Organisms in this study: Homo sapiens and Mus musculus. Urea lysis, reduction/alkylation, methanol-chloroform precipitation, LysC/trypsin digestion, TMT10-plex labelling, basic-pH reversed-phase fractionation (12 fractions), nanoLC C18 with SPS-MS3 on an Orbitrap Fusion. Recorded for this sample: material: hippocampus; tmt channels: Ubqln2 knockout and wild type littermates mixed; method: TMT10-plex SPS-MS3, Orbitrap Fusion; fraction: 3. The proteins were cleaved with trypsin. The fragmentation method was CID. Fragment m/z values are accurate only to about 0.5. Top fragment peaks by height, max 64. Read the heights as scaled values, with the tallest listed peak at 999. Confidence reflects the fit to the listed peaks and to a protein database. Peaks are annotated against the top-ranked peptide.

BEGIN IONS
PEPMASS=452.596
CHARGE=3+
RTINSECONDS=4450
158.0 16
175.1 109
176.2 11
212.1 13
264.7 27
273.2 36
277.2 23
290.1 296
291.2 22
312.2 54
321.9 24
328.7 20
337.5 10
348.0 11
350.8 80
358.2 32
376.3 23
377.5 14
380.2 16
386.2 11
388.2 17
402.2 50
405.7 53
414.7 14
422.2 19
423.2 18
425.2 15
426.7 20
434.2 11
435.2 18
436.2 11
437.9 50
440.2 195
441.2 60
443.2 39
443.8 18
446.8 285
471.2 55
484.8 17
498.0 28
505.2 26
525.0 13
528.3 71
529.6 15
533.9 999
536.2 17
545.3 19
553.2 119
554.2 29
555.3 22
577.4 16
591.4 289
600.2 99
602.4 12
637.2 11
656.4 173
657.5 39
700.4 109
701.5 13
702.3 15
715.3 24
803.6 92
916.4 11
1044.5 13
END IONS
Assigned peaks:
175.1 → y1
312.2 → y2
440.2 → y3
553.2 → y4
277.2 → y4++
700.4 → y5
350.8 → y5++
358.2 → b1
471.2 → b2
528.3 → b3
264.7 → b3++
656.4 → b4
803.6 → b5
402.2 → b5++
591.4 → b8++
405.7 → y6-H2O++
446.8 → parent-H2O+++
441.2 → y3 iso1
554.2 → y4 iso1
657.5 → b4 iso1
701.5 → y5 iso1
Call: [TMT6plex]-QLGQFLQHR (99%)
Theoretical neutral mass: 1354.7673 Da | Cleavages seen: 8 of 8 | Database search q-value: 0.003 | Neutral mass: 1354.766 Da